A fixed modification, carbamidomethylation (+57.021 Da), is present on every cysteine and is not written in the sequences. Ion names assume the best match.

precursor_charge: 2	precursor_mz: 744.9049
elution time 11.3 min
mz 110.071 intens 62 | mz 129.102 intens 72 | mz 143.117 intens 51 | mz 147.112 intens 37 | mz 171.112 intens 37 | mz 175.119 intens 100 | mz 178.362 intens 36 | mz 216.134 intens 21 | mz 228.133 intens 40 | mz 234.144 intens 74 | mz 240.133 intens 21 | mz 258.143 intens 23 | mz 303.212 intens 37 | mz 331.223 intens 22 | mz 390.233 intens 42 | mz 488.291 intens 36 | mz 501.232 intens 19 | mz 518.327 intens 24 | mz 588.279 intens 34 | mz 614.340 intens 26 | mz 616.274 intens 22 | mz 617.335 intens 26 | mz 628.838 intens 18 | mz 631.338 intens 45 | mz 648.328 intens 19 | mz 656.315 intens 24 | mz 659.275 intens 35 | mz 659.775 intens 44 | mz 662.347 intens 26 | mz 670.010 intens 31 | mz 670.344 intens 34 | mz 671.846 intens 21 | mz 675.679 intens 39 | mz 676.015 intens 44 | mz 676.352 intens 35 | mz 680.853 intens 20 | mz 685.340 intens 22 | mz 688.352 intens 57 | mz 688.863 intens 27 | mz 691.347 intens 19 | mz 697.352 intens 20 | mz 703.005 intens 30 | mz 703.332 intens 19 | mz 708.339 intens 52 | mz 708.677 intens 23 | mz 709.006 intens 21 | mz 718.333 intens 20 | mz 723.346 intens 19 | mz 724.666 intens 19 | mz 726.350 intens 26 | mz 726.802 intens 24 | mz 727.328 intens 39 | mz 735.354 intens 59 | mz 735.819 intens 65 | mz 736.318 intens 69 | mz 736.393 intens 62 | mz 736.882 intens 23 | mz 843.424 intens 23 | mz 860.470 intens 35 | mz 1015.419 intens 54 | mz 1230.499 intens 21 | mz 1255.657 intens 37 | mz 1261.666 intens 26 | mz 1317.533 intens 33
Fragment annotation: y1 (147.112), y2 (234.144), y4 (390.233), y5 (518.327), y8 (860.470), y12 (1261.666), y12^2 (631.338), y13^2 (688.352), b2 (228.133), b5 (501.232), b8 (843.424), b12 (1255.657), b13^2 (671.846), y1-H2O (129.102), y2-H2O (216.134), b7-NH3 (727.328), precursor-NH3^2 (736.393)
Best hit: LNSGEKDVQKGVSK (prob. 0.99)
Molecular formula: C62H109N19O23
Monoisotopic mass: 1487.7944 Da
Mass error: +0.6 ppm
Bond coverage: 9 of 13
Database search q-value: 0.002
From protein: Semenogelin-2 (SEMG2, Q02383)
Protein's organism: Homo sapiens

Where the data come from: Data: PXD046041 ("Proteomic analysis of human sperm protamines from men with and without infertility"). The sample originates from Homo sapiens. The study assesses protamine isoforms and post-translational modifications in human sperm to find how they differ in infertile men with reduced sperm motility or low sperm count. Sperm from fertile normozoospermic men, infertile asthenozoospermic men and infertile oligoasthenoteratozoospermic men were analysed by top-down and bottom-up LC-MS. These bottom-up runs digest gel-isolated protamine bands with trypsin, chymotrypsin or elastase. Experimental condition: material: sperm; extract: acid-extracted protamines, gel bands of protamine 1 and 2. Digested with trypsin. Measurements were performed with Orbitrap Fusion Lumos as the instrument.